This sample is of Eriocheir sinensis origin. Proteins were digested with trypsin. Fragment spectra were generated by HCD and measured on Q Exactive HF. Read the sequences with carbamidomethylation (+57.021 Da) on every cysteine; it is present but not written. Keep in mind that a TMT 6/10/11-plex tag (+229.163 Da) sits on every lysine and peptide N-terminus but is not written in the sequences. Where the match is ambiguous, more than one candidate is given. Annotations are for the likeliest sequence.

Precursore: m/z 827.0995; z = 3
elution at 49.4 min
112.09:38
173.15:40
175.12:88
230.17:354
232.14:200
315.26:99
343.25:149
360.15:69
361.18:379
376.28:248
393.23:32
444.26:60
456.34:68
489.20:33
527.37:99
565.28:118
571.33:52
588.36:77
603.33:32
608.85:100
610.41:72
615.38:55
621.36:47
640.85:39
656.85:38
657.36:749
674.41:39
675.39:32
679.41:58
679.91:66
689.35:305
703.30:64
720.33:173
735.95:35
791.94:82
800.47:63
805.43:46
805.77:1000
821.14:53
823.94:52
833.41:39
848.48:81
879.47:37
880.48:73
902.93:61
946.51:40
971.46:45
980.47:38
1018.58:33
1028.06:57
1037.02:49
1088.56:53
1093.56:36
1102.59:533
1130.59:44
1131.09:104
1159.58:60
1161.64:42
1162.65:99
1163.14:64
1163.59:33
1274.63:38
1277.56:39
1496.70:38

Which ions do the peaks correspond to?
175.12 y(1), 232.14 y(2), 361.18 y(3), 720.33 y(6), 833.41 y(7), 1102.59 y(10), 1274.63 y(12), 343.25 b(1), 456.34 b(2), 527.37 b(3), 674.41 b(4), 603.33 b(8) 2+, 689.35 b(10) 2+, 823.94 b(13) 2+, 880.48 b(14) 2+, 703.30 y(6)-NH3, 610.41 b(4)-CH4SO, 315.26 a(1), 805.77 parent-CH4SO 3+, 360.15 int(PFD), 489.20 int(PFDE), 112.09 Imm-R-NH3, 230.17 whole tag

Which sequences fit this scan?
{"ILAM(ox)PYRDGN(deam)GVLIPFDEGR": 0.99}

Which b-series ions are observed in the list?
b1, b2, b3, b4, b8, b10, b13 and b14.